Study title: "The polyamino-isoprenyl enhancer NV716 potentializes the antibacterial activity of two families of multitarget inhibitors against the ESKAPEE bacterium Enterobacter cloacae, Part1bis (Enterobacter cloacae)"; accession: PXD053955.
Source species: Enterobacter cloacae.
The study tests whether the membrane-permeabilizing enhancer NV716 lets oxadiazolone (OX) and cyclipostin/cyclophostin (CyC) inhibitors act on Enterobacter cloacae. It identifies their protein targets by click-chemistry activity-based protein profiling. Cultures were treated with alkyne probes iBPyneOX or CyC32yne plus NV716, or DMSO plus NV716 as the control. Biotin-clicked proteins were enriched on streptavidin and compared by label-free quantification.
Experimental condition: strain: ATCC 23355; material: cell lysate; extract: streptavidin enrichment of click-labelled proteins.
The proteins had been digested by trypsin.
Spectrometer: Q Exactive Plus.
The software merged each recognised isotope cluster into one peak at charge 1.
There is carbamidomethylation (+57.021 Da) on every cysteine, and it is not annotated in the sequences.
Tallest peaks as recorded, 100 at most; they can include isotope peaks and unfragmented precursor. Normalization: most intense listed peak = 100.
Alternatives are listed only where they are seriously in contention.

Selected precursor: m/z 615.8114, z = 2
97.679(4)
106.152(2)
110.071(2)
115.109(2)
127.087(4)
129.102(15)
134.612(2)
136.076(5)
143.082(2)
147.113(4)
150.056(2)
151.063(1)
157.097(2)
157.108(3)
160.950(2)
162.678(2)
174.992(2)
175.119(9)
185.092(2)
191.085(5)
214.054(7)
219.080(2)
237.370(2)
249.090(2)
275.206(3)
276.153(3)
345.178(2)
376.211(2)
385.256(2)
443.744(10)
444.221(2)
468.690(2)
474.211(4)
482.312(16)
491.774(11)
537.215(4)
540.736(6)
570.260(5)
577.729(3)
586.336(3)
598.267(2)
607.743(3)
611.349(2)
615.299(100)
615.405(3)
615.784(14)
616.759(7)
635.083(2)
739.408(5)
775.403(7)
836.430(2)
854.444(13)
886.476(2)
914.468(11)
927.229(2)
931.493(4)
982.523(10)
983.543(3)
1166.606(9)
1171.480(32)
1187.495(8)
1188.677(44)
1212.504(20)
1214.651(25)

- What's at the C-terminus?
  R = arginine.

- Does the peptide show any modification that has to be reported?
  The answer is yes: oxidation on M2.

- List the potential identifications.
  TM(+15.99)KDQEPPIR
Estimated probability: 99%

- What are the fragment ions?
  - 482.312: y4
- 854.444: y7
- 491.774: y8++
- 982.523: y8
- 175.119: y1
- 739.408: y6
- 474.211: b4-H2O
- 157.108: y1-H2O
- 185.092: b2-CH4SO
- 249.090: b2
- 385.256: y3
- 836.430: y7-H2O
- 611.349: y5

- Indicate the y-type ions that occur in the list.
  y1, y3, y4, y5, y6, y7 and y8.

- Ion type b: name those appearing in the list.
  b2.

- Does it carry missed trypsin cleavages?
  1, after K3.